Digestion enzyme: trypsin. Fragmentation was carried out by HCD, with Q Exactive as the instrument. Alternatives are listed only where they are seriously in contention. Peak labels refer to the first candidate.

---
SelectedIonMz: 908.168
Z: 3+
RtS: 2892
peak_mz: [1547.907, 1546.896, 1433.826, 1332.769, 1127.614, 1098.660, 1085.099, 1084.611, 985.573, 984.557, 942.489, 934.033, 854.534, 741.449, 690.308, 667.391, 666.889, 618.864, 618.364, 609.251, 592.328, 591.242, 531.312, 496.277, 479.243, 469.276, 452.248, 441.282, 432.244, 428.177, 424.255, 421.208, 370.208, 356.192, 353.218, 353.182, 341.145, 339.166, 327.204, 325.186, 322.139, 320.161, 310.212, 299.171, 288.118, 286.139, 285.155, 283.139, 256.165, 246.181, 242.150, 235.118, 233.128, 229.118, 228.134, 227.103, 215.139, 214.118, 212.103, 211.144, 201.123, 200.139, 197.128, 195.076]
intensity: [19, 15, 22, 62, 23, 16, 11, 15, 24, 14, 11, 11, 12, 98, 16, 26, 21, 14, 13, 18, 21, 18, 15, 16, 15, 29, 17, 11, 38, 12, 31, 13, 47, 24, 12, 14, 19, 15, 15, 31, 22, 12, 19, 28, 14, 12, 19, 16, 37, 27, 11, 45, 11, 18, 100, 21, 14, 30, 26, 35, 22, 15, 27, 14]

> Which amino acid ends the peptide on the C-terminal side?
Lysine (K).

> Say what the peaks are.
  246.181 y(2)
  432.244 y(4)
  531.312 y(5)
  741.449 y(7)
  854.534 y(8)
  985.573 y(9)
  1098.660 y(10)
  618.364 y(11) 2+
  1332.769 y(12)
  666.889 y(12) 2+
  1433.826 y(13)
  1546.896 y(14)
  1127.614 y(21) 2+
  256.165 b(3)
  370.208 b(4)
  469.276 b(5)
  353.182 b(4)-NH3
  452.248 b(5)-NH3
  441.282 a(5)
  286.139 internal VGE
  288.118 internal SAE
  299.171 internal ALN
  310.212 internal PLV
  320.161 internal GYV
  322.139 internal TGY
  327.204 internal LNV
  421.208 internal TGYV
  479.243 internal PHIM
  496.277 internal PLVGE
  592.328 internal PHIMI
  618.864 y(11) 2+ M+1
  667.391 y(12) 2+ M+1
  1547.907 y(14) M+1

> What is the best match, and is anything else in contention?
AALNVSAETGYVITPHIMIPLVGEVK (prob. 99%)

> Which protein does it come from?
Pyruvate, phosphate dikinase (C4N26_03925, A0A329TYB4, Faecalibacterium prausnitzii), residues 699 to 724; number of other genes with the same peptide: 1.

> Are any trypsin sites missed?
No.